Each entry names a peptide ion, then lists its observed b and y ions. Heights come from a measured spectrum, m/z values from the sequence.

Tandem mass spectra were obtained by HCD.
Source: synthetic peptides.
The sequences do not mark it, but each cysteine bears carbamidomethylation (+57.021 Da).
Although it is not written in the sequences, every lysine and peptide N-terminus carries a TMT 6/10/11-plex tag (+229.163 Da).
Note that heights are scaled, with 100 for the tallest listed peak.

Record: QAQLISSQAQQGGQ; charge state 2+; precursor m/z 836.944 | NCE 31
- 147.076, Intensität 21 y1
- 204.098, Intensität 6 y2
- 261.119, Intensität 7 y3
- 358.229, Intensität 13 b1
- 389.178, Intensität 17 y4
- 429.266, Intensität 8 b2
- 517.237, Intensität 7 y5
- 557.324, Intensität 31 b3
- 670.409, Intensität 80 b4
- 783.493, Intensität 100 b5
- 870.525, Intensität 39 b6
- 957.557, Intensität 16 b7
- 1085.615, Intensität 39 b8
- 1156.652, Intensität 33 b9
- 1284.711, Intensität 27 b10

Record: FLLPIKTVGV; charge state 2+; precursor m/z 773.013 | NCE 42
- 175.108, Intensität 1 y2
- 377.239, Intensität 100 b1
- 490.323, Intensität 92 b2
- 585.904, Intensität 12 b6 2+
- 603.407, Intensität 57 b3
- 636.428, Intensität 10 b7 2+
- 685.962, Intensität 3 b8 2+
- 700.460, Intensität 3 b4
- 714.473, Intensität 2 b9 2+
- 732.482, Intensität 13 y5
- 813.544, Intensität 5 b5
- 845.566, Intensität 2 y6
- 942.619, Intensität 26 y7
- 1055.703, Intensität 5 y8
- 1168.787, Intensität 2 y9

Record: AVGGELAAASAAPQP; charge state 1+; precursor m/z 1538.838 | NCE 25
- 341.182, Intensität 5 y3
- 400.276, Intensität 3 b2
- 643.361, Intensität 5 b5
- 756.445, Intensität 5 b6
- 827.482, Intensität 10 b7
- 898.520, Intensität 16 b8
- 969.557, Intensität 23 b9
- 1056.589, Intensität 16 b10
- 1127.626, Intensität 18 b11
- 1198.663, Intensität 100 b12
- 1423.774, Intensität 19 b14

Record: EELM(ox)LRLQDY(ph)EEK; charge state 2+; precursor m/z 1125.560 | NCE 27
- 359.213, Intensität 8 b1
- 376.276, Intensität 43 y1
- 488.255, Intensität 9 b2
- 505.318, Intensität 20 y2
- 601.339, Intensität 6 b3
- 748.375, Intensität 9 b4
- 877.391, Intensität 100 y4
- 881.936, Intensität 12 y11 2+
- 937.926, Intensität 7 b12 2+
- 946.457, Intensität 16 y12 2+
- 992.418, Intensität 11 y5
- 1130.644, Intensität 6 b7
- 1233.560, Intensität 7 y7
- 1258.703, Intensität 6 b8
- 1373.730, Intensität 30 b9

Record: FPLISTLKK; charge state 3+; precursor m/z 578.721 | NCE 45
- 367.270, Intensität 4 y2 2+
- 376.276, Intensität 48 y1
- 377.239, Intensität 100 b1
- 423.812, Intensität 6 y3 2+
- 517.852, Intensität 20 y5 2+
- 574.394, Intensität 22 y6 2+
- 587.375, Intensität 34 b3
- 630.936, Intensität 11 y7 2+
- 679.463, Intensität 42 y8 2+
- 700.460, Intensität 15 b4
- 733.534, Intensität 18 y2
- 787.492, Intensität 9 b5
- 846.618, Intensität 11 y3
- 888.539, Intensität 6 b6
- 947.665, Intensität 11 y4
- 1001.623, Intensität 6 b7
- 1034.697, Intensität 30 y5
- 1147.781, Intensität 12 y6
- 1260.865, Intensität 4 y7
- 1357.918, Intensität 2 y8